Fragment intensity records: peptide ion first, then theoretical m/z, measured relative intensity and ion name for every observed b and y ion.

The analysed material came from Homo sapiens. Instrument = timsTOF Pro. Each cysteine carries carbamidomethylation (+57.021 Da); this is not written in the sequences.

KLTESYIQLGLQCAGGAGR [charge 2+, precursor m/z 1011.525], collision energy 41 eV
-----
[1187.595,100] = y12
[648.288,98] = y7
[722.372,71] = b6
[417.220,54] = y5
[776.347,52] = y8
[1076.599,52] = b9
[946.452,46] = y10
[1059.536,34] = y11
[488.258,20] = y6
-----

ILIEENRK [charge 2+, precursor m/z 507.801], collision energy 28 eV
-----
[788.426,100] = y6
[417.257,49] = y3
[712.388,46] = b6
[675.342,38] = y5
[546.299,30] = y4
[227.175,28] = b2
[901.510,6] = y7
[868.489,5] = b7
-----

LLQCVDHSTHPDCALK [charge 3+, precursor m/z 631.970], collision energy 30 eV
-----
[352.176,100] = y6^2+
[834.367,88] = y14^2+
[770.338,73] = y13^2+
[583.275,53] = y10^2+
[690.322,50] = y12^2+
[355.234,48] = b3
[491.265,47] = y4
[227.175,37] = b2
[703.344,37] = y6
[941.451,32] = y8
[420.705,32] = y7^2+
[874.398,29] = b15^2+
[890.909,27] = y15^2+
[640.788,10] = y11^2+
[1054.499,9] = b9
[1191.557,8] = b10
-----

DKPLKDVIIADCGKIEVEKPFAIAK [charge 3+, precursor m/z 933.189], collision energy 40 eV
-----
[1002.598,100] = y9
[1244.725,86] = y11
[582.361,67] = b5
[1553.836,43] = b14
[948.019,26] = b17^2+
[1277.719,24] = y23^2+
[888.472,21] = y16^2+
[903.530,21] = y8
-----

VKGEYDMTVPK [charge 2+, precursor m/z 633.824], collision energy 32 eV
-----
[577.298,100] = b5
[1039.476,87] = y9
[444.282,86] = y4
[1023.482,68] = b9
[1167.571,59] = y10
[823.365,50] = b7
[414.235,48] = b4
[924.413,48] = b8
[690.349,42] = y6
[853.412,36] = y7
[244.166,29] = y2
[692.325,22] = b6
[982.455,17] = y8
[575.322,9] = y5
-----

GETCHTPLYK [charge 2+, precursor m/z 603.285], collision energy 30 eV
-----
[686.256,100] = b6
[520.313,96] = y4
[310.176,59] = y2
[783.309,48] = b7
[423.260,29] = y3
[1019.498,22] = y8
[1059.456,10] = b9
-----

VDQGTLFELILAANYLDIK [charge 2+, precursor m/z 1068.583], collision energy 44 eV
-----
[836.451,100] = y7
[1020.572,87] = y9
[375.224,76] = y3
[1522.852,76] = y13
[761.383,74] = b7
[1116.594,74] = b10
[1229.678,73] = b11
[907.488,67] = y8
[614.314,65] = b6
[260.197,60] = y2
[1003.509,56] = b9
[1375.783,49] = y12
[890.425,44] = b8
[400.183,43] = b4
[1648.858,43] = b15
[501.230,40] = b5
[651.371,37] = y5
[1133.656,37] = y10
[1246.741,34] = y11
[1371.752,31] = b13
[765.414,26] = y6
[488.308,24] = y4
[343.161,23] = b3
[1635.936,22] = y14
[1300.715,10] = b12
-----

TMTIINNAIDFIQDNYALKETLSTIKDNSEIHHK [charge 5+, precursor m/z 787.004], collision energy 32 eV
-----
[560.311,100] = b5
[334.143,94] = b3
[554.281,88] = y9^2+
[1228.624,88] = y21^2+
[534.315,79] = y4
[788.397,78] = b7
[421.231,76] = y3
[432.720,76] = y7^2+
[979.459,76] = y8
[864.432,73] = y7
[1114.089,72] = y19^2+
[859.434,70] = b8
[674.354,61] = b6
[1321.686,49] = y11
[233.095,40] = b2
[1292.654,40] = y22^2+
[284.172,36] = y2
[1234.614,34] = b11
[940.497,30] = y16^2+
[1087.545,30] = b10
[1090.556,28] = b19^2+
[1107.554,28] = y9
[1171.111,27] = y20^2+
[447.227,16] = b4
-----

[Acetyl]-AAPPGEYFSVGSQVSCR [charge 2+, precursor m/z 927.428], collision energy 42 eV
-----
[422.182,100] = y3
[1289.594,82] = y11
[335.150,74] = y2
[565.262,74] = b6
[979.463,46] = y9
[892.431,43] = y8
[521.250,33] = y4
[793.362,31] = y7
[1126.531,31] = y10
[282.145,28] = b3
[1572.711,14] = y14
-----

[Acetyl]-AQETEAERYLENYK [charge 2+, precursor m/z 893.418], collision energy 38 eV
-----
[424.219,100] = y3
[1120.491,72] = b9
[801.326,50] = b7
[666.346,44] = y5
[1639.724,42] = b13
[1362.617,13] = b11
-----

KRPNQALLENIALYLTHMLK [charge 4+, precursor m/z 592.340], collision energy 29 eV
-----
[525.806,100] = b9^2+
[674.888,91] = b12^2+
[461.285,88] = b8^2+
[742.428,85] = y6
[624.358,76] = b5
[260.197,71] = y2
[582.828,71] = b10^2+
[509.791,70] = y8^2+
[545.310,64] = y9^2+
[639.370,60] = b11^2+
[312.682,59] = b5^2+
[1089.613,41] = y9
[629.344,38] = y5
[348.201,30] = b6^2+
[528.296,29] = y4
[1050.605,28] = b9
[658.873,22] = y11^2+
[808.479,21] = b7
[905.491,13] = y7
[1018.575,13] = y8
[1202.697,12] = y10
[285.203,10] = b2
-----

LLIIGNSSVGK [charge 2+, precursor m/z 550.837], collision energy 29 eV
-----
[648.331,100] = y7
[227.175,58] = b2
[761.415,56] = y8
[477.267,34] = y5
[340.259,31] = b3
[390.235,27] = y4
[591.310,25] = y6
[874.499,25] = y9
[303.203,19] = y3
[987.583,6] = y10
-----